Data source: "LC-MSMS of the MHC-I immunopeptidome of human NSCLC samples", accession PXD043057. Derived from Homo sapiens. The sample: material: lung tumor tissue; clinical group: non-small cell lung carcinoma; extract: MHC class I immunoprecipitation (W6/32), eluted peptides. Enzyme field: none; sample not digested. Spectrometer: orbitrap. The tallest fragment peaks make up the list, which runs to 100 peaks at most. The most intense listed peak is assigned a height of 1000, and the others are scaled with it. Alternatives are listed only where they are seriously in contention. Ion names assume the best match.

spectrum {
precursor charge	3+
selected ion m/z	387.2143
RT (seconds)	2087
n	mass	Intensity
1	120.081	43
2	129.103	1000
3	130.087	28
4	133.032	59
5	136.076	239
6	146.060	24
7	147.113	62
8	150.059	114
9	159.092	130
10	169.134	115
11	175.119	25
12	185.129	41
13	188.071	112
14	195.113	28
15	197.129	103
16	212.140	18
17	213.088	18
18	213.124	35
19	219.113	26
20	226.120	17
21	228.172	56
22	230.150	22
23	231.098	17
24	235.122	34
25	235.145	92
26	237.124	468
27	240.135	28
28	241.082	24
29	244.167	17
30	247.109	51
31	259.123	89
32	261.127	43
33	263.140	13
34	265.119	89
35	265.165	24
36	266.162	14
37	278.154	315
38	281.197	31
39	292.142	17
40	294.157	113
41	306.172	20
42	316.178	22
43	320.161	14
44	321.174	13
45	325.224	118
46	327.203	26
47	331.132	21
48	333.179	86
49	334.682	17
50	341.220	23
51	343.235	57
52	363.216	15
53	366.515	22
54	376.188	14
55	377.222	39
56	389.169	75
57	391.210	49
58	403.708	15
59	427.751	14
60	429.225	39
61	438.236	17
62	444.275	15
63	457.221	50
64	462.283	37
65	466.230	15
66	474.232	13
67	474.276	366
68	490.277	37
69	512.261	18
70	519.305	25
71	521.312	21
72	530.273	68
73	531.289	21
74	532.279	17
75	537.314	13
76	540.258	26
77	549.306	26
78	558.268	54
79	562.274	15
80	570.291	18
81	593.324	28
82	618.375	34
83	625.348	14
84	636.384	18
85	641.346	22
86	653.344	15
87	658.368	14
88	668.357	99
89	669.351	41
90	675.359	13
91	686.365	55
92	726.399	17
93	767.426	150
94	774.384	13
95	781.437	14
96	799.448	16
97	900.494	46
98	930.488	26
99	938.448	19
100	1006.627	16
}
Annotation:
150.059,y1
278.154,y2
377.222,y3
474.276,y4
306.172,y5^2+
668.357,y6
334.682,y6^2+
767.426,y7
930.488,y8
230.150,b2
549.306,b5
686.365,b6
261.127,y2-NH3
212.140,b2-H2O
213.124,b2-NH3
376.188,b3-NH3
531.289,b5-H2O
532.279,b5-NH3
521.312,a5
658.368,a6
292.142,int(GHP)
294.157,int(VGH)
320.161,int(YVG)
325.224,int(PVK)
391.210,int(VGHP)
457.221,int(YVGH)
462.283,int(HPVK)
136.076,imm Y
Likeliest peptide: KTYVGHPVKM
Certainty: 99%
Competing matches: none close
Modifications: none; Chemical formula: C53H86N14O13S; Theoretical neutral mass: 1158.6219 Da; Error: -0.8 ppm; Explained intensity: 34%; Bonds covered: 8 of 9; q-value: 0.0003; Protein match: Protocadherin Fat 1 (FAT1, Q14517); Location: 50-59; Protein's organism: Homo sapiens